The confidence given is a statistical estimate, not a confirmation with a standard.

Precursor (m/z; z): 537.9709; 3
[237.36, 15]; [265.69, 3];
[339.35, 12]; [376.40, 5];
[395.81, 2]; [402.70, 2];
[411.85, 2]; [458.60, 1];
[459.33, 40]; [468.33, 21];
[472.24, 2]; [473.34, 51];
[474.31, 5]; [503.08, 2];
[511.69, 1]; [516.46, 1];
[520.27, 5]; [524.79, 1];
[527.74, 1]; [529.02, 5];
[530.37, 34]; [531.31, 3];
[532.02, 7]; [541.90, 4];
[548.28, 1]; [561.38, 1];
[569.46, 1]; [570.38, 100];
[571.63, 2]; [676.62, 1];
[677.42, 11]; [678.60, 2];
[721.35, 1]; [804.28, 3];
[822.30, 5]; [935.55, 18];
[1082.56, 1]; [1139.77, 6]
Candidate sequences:
#1 [+229.1629]-PC[+57.0215]YATLFGPK[+229.1629]: 0.99
Formula: C70[13C]8H120N14[15N]2O18S
Theoretical neutral mass: 1610.8896 Da
Bonds covered: 6 of 9
Species: Mus musculus
Precursor neutral mass: 1610.891 Da
Residues whose order the peaks leave open: P1-A4
Annotation:
237.36 y2 2+
265.69 y3 2+
339.35 y4 2+
376.40 y1
411.85 b5 2+
459.33 a2 or b6-H2O 2+
468.33 b6 2+
473.34 y2
474.31 y2 iso1
530.37 y3
531.31 y3 iso1
532.02 precursor-H2O 3+
541.90 b7 2+
570.38 b8 2+
677.42 y4
678.60 y4 iso1
721.35 b4
822.30 b5
935.55 b6
1082.56 b7
1139.77 b8

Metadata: The sample originates from Mus musculus. Protein cleavage by trypsin. Precursor fragmentation: CID. Fragment tolerance: 0.5 m/z.